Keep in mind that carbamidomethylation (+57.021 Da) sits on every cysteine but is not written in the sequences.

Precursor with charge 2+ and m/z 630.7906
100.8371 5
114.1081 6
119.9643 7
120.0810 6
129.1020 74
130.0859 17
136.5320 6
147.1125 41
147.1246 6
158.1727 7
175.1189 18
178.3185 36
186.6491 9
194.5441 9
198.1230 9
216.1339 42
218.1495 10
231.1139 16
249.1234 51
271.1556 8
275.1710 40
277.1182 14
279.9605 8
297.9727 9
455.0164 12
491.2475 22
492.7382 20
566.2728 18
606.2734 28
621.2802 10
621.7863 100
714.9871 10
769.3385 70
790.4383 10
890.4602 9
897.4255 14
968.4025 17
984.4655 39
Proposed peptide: EFSKYDTDGAK, 0.99
PTMs: none
Calculated mass: 1259.5670 Da
Precursor error: -0.3 ppm
Share of listed intensity explained: 76%
Bond coverage: 9 of 10
Measured neutral mass: 1259.567 Da
Stretches of unproven order: T7-D8
Peaks accounted for: immonium F 120.0810, y1-H2O 129.1020, y1-NH3 130.0859, y1 147.1125, int SK-H2O 198.1230, int SK 216.1339, y2 218.1495, a2 249.1234, y3 275.1710, b2 277.1182, y5 491.2475, y9 2+ 492.7382, y10 2+ 566.2728, y6 606.2734, parent-H2O 2+ 621.7863, y7 769.3385, y8 897.4255, b8-H2O 968.4025, y9 984.4655

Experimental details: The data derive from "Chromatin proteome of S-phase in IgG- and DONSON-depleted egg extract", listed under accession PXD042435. The biological source of the sample is Xenopus laevis. Conditions of this sample: material: egg extract replicating chromatin; fraction: band 09. Proteolysis was carried out with trypsin. These spectra were measured on Orbitrap Fusion Lumos.